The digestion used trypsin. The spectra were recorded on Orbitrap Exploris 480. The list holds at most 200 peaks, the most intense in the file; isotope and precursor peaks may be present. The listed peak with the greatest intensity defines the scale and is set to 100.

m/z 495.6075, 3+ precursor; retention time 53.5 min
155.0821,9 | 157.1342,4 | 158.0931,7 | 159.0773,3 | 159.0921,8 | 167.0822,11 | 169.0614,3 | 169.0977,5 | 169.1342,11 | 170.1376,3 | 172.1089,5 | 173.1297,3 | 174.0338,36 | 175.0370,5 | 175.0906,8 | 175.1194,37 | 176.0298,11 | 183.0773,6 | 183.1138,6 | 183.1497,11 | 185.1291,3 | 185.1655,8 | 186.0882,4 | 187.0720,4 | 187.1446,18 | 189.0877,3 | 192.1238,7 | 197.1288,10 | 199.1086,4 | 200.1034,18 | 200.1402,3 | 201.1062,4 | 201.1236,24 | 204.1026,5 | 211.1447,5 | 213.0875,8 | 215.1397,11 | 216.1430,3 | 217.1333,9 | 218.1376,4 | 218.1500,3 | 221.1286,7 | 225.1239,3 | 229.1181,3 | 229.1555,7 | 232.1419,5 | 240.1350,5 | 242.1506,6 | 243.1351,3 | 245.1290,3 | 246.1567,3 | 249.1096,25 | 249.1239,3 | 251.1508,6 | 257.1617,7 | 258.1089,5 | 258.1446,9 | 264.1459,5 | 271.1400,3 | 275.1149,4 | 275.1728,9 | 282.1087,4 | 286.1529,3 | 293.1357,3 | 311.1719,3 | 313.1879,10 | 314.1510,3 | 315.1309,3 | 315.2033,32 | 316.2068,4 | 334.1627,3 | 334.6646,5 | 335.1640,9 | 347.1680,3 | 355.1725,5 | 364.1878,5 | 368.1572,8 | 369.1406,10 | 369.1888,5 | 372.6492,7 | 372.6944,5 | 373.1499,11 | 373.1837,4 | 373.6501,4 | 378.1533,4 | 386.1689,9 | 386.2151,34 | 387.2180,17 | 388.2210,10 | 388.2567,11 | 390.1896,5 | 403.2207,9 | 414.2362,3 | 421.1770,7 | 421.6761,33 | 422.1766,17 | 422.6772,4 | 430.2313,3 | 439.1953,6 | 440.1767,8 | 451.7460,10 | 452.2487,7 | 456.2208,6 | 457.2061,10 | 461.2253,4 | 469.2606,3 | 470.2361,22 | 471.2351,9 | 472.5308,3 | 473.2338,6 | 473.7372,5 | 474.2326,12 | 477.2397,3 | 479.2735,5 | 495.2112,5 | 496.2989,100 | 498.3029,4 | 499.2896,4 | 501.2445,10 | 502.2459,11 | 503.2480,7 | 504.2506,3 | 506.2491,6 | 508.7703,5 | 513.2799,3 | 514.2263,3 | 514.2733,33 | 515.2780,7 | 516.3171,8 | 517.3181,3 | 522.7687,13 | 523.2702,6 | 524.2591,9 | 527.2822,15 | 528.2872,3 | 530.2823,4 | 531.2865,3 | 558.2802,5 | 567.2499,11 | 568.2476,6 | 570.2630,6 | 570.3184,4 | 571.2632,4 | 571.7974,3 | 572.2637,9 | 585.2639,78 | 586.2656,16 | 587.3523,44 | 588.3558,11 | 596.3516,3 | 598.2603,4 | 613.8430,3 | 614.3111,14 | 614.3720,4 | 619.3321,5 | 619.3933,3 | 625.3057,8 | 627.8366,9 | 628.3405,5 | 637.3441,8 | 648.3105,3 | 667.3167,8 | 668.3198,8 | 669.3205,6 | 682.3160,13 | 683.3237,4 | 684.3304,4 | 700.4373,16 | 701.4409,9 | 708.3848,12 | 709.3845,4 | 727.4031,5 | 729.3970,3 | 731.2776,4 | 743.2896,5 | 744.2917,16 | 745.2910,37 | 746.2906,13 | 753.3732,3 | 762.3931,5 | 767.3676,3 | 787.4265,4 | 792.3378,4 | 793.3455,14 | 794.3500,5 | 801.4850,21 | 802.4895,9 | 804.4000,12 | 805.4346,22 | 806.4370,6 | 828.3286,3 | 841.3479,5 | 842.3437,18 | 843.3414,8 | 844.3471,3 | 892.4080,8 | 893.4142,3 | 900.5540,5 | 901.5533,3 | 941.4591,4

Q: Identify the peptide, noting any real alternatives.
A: QAADAQVTIAQLQK
Confidence: high

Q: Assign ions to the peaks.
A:
275.1728 → y(2)
388.2567 → y(3)
516.3171 → y(4)
587.3523 → y(5)
700.4373 → y(6)
801.4850 → y(7)
900.5540 → y(8)
200.1034 → b(2)
271.1400 → b(3)
386.1689 → b(4)
457.2061 → b(5)
585.2639 → b(6)
257.1617 → y(2)-H2O
258.1446 → y(2)-NH3
498.3029 → y(4)-H2O
499.2896 → y(4)-NH3
183.0773 → b(2)-NH3
368.1572 → b(4)-H2O
369.1406 → b(4)-NH3
439.1953 → b(5)-H2O
440.1767 → b(5)-NH3
567.2499 → b(6)-H2O
767.3676 → b(8)-H2O
172.1089 → a(2)
258.1089 → internal-AAD
313.1879 → internal-IAQ
315.1309 → internal-DAQ
414.2362 → internal-TIAQ
201.1062 → b(2) M+1
517.3181 → y(4) M+1
586.2656 → b(6) M+1
588.3558 → y(5) M+1
701.4409 → y(6) M+1
802.4895 → y(7) M+1
901.5533 → y(8) M+1